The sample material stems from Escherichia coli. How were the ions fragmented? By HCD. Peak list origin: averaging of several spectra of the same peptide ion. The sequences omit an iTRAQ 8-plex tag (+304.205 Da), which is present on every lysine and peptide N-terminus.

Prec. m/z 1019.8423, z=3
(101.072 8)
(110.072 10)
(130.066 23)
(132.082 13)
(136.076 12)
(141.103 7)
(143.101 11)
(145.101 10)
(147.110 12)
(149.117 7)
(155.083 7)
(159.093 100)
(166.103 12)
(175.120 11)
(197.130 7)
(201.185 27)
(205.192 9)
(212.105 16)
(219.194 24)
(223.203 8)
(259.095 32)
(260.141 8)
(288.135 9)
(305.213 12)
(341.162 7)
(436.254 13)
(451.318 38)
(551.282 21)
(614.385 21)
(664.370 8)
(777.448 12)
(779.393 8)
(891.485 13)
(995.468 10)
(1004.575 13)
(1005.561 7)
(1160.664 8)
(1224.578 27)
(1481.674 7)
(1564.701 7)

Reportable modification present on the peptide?
Yes. Reportable: deamidation on N2.

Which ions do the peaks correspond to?
immonium Q (101.07), immonium Y (136.08), immonium W (159.09), internal TW-CO (260.14), internal TW (288.14), intact tag (305.21), b1 (436.25), y1 (451.32), b2 (551.28), y2 (614.39), b3 (664.37), y3 (777.45), b4 (779.39), y4 (891.49), b6 (995.47), y5 (1004.58), y7 (1160.66), b8 (1224.58)

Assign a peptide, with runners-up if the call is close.
MN[Deamidated]IDTDTQWATWEGVLNYYK
Match confidence: secure
Also possible: nothing close

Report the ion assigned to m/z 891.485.
Peak m/z 891.485 -> y4: the last 4 residues (NYYK), charge 1+.